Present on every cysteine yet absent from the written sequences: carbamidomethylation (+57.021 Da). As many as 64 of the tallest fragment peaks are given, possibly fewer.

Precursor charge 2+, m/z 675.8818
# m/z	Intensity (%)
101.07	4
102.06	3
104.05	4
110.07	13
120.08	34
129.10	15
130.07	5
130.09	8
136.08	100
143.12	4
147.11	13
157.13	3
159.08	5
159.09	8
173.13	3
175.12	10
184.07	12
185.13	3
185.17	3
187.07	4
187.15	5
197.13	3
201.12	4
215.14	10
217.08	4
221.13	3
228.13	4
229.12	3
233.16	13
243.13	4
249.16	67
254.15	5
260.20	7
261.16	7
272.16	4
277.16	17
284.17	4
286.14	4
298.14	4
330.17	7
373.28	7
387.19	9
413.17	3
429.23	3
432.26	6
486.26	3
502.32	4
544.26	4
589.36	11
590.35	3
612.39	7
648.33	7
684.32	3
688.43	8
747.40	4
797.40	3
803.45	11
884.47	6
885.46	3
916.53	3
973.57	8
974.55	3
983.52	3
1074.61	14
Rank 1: YLTGLDVSELLK [very strong, 99%]
Matched intensity: 64%; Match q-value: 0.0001; Source protein: ATP-dependent RNA helicase mak-5 (mak-5, Q7RZH4); Protein positions: 777-788; Taxon: Neurospora crassa; Observed mass: 1349.749 Da; Order not shown by the fragments: Y1-L2
Annotation: 136.08: imm(Y); 249.16: a2; 277.16: b2; 129.10: y1-H2O; 1074.61: y10; 147.11: y1; 589.36: y5; 803.45: y7; 215.14: internal-LT; 387.19: internal-TGLD; 973.57: y9; 688.43: y6; 130.09: y1-NH3; 260.20: y2; 330.17: internal-SEL; 373.28: y3; 159.08: internal-TG; 187.15: internal-LT-CO; 254.15: internal-LTG-H2O; 272.16: internal-LTG; 217.08: internal-SE; 201.12: internal-LD-CO; 243.13: internal-EL; 502.32: y4; 286.14: internal-GLD; 102.06: imm(E); 197.13: internal-LT-H2O; 916.53: y8; 229.12: internal-LD; 429.23: internal-VSEL

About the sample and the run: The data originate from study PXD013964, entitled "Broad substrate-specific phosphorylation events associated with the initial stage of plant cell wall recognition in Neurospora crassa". Sample: Neurospora crassa. The digesting enzyme was trypsin. Spectra were acquired on Q Exactive.